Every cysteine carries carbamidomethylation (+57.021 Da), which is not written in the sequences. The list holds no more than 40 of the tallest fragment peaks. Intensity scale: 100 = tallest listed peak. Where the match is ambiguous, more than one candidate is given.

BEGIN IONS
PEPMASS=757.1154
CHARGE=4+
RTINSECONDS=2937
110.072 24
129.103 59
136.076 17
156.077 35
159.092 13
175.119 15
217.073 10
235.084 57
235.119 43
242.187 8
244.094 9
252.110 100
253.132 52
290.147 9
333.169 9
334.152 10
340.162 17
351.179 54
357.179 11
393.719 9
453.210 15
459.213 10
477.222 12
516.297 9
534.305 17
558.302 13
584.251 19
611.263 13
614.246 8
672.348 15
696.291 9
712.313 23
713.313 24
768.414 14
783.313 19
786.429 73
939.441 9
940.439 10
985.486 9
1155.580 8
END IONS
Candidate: NHVMEGDWDKAENDLNELKPLVHSPH via the M+1 peak
Chance of being right: 90%
Modifications: none
Formula: C131H198N38O43S
Calculated mass: 3023.4196 Da
Intensity explained: 68%
Cleavages seen: 9 of 25
Source protein: WD repeat-containing protein 26 (WDR26, Q9H7D7)
Protein positions: 165-190
Taxon: Homo sapiens
Measured neutral mass: 3024.432 Da (M+1 peak)
Residues whose order the peaks leave open: N1-H2, M4-E5, G6-D7, W8-K19, P20-V22
Explained peaks: 156.077 [y1], 253.132 [y2], 340.162 [y3], 477.222 [y4], 786.429 [y7], 393.719 [y7^2], 252.110 [b2], 351.179 [b3], 611.263 [b5], 783.313 [b7], 235.119 [y2-H2O], 459.213 [y4-H2O], 768.414 [y7-H2O], 235.084 [b2-NH3], 333.169 [b3-H2O], 334.152 [b3-NH3], 242.187 [internal-LK], 244.094 [internal-EN], 357.179 [internal-LNE], 534.305 [internal-PLVHS], 110.072 [immonium H], 159.092 [immonium W]

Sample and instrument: In terms of species, the sample is from Homo sapiens. The spectra were recorded with HCD fragmentation.